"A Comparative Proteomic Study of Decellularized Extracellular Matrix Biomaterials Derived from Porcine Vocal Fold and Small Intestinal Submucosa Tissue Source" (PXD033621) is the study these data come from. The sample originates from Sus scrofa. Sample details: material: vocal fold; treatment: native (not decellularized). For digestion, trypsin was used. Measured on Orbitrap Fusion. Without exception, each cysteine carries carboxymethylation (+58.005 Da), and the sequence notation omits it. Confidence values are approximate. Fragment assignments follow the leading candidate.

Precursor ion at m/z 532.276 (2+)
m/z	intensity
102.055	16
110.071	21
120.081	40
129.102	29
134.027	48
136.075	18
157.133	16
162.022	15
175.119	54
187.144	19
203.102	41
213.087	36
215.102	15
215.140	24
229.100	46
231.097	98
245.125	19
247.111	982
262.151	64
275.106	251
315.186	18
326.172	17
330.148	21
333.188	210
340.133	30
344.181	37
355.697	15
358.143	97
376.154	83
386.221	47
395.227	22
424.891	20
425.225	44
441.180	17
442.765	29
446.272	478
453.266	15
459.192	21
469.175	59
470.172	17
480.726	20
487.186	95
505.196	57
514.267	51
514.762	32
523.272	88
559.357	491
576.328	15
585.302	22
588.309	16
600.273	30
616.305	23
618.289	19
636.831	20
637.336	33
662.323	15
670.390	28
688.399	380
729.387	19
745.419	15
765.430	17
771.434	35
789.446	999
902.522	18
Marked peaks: 175.119 [y1 +R], 262.151 [y2 +S], 333.188 [y3 +A], 446.272 [y4 +L], 559.357 [y5 +I], 688.399 [y6 +E], 789.446 [y7 +T], 395.227 [y7(2+)], 902.522 [y8 +L], 275.106 [b2 +CL], 376.154 [b3 +T], 505.196 [b4 +E], 245.125 [y2-NH3], 670.390 [y6-H2O], 771.434 [y7-H2O], 386.221 [y7-H2O(2+)], 442.765 [y8-H2O(2+)], 358.143 [b3-H2O], 487.186 [b4-H2O], 600.273 [b5-H2O], 134.027 [a1], 247.111 [a2], 523.272 [p-H2O(2+)], 187.144 [int(LT-CO)], 203.102 [int(TE-CO)], 213.087 [int(TE-H2O)], 215.140 [int(LT)], 231.097 [int(TE)], 326.172 [int(LTE-H2O)], 344.181 [int(LTE)], 102.055 [imm(E)]
Best candidate: CLTEILASR
Estimated confidence: secure
Modified residues: only the fixed ones
Intensity explained: 86%
Backbone bonds with an ion: 8 of 8
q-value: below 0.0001
Measured neutral mass: 1062.537 Da
Order not shown by the fragments: none